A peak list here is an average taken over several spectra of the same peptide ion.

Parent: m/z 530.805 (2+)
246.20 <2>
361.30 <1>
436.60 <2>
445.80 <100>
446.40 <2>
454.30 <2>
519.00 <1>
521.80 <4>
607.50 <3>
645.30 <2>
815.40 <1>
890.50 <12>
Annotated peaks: y8++ = 445.80, y8 = 890.50, precursor-H2O++ = 521.80, y5 = 607.50, y2 = 246.20, b5 = 454.30, y3 = 361.30, b8 = 815.40
Interpretation: GIPSVFVDVK - fairly confident
Molecular formula: C50H81N11O14
Bond coverage: 4 of 9
Protein's organism: Schizosaccharomyces pombe

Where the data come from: The sample is from Schizosaccharomyces pombe. Frag. method: CID. The fragment scans are low resolution (about ±0.5 m/z).